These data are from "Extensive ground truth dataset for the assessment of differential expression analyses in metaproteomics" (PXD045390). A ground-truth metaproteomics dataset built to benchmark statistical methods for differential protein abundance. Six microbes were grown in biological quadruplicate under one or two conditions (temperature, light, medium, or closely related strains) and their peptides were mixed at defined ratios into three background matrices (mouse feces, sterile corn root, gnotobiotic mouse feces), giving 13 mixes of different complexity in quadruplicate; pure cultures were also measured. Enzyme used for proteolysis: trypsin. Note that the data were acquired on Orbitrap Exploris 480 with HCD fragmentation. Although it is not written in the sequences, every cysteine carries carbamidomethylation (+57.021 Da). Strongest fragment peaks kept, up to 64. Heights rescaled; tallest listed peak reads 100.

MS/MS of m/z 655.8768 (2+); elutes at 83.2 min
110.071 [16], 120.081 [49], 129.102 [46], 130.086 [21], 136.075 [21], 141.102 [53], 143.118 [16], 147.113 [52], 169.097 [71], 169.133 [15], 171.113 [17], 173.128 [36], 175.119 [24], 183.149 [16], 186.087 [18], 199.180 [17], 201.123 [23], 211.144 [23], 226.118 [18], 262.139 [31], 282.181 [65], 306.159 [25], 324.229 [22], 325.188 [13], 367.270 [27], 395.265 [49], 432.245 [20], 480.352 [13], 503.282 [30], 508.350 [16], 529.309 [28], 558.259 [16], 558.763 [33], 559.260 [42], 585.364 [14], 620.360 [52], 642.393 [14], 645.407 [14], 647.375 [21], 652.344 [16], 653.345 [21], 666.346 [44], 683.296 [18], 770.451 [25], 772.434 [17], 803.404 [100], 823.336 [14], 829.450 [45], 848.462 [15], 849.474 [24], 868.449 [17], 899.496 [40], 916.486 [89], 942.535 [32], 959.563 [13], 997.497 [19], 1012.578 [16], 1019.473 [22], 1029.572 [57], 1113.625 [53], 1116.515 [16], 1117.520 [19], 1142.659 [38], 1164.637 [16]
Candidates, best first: {"APLLLHYAGLDK": "50%", "APLLIHYAGLDK": "50%"}
Annotation (best match):
803.404,y7+
916.486,y8+
169.097,b2+
282.181,b3+
1029.572,y9+
141.102,a2+
620.360,y11++
147.113,y1+
395.265,b4+
129.102,y1-H2O+
666.346,y6+
1142.659,y10+
262.139,y2+
503.282,y5+
367.270,a4+
211.144,internal PL
324.229,internal PLL
130.086,y1-NH3+
136.075,immonium Y
432.245,y4+
171.113,internal GL
1164.637,b11+
143.118,internal GL-CO
110.071,immonium H
183.149,internal PL-CO
508.350,b5+
645.407,b6+
480.352,a5+